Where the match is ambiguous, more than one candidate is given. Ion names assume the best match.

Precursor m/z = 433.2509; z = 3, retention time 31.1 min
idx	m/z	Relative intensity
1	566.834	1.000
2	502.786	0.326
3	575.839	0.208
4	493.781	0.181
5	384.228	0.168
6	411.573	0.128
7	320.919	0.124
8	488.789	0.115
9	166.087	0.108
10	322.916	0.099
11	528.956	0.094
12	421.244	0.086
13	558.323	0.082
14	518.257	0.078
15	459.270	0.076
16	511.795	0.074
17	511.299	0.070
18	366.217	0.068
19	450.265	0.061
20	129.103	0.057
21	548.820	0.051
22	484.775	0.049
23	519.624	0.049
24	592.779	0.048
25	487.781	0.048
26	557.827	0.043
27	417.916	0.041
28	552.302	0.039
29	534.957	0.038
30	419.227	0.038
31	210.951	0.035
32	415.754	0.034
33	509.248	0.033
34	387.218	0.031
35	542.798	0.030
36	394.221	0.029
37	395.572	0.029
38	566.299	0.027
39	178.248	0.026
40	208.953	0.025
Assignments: y1 +F = 166.09 | b6²⁺ = 415.75 | b7²⁺ +S = 459.27 | b8²⁺ +S = 502.79 | b9²⁺ +K = 566.83 | b7-H2O²⁺ = 450.27 | b8-H2O²⁺ = 493.78 | b9-H2O²⁺ = 557.83 | b9-NH3²⁺ = 558.32
Likeliest peptide: RRLQYLSSKF
Reliability: 0.90
Lower-ranked matches: none found
Mods: none; Error: +0.5 ppm; Matched intensity: 48%; Protein's organism: Homo sapiens

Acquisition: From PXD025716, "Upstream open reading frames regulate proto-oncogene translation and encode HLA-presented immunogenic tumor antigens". In terms of species, the sample is from Homo sapiens. Prep note: protease digestion skipped. Dissociation method: CID.